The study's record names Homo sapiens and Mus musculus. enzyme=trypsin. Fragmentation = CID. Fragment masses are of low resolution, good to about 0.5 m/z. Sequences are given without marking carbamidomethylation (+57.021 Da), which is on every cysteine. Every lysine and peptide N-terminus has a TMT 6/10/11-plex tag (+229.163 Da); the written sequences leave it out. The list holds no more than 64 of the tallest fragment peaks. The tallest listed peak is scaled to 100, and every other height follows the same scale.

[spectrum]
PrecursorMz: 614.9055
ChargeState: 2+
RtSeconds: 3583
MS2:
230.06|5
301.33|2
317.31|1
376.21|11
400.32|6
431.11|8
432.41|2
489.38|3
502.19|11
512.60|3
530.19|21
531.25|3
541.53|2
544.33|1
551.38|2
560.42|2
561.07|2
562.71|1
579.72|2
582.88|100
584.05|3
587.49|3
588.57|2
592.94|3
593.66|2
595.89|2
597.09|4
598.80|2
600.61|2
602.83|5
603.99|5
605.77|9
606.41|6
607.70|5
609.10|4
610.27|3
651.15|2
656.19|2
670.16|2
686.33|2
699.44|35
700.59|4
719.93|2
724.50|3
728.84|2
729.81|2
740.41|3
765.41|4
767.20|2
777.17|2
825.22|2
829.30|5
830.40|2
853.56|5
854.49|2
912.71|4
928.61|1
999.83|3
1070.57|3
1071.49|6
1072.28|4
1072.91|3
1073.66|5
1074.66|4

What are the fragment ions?
y4 = 699.44 | b4 = 530.19 | y1 = 376.21 | a4 = 502.19 | parent-H2O 2+ = 605.77 | b3 = 431.11 | b7 = 853.56 | y7 = 912.71 | y4 M+1 = 700.59 | b4 M+1 = 531.25 | b6 = 740.41 | y2 = 489.38 | b7 M+1 = 854.49

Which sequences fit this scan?
SGGVPLIK (prob. 99%)

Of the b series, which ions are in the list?
b3, b4, b6 and b7.

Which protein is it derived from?
Lysine-specific demethylase 9 (Rsbn1, Q80T69, Mus musculus), residues 223 to 230.

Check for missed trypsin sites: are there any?
Missed sites: 0.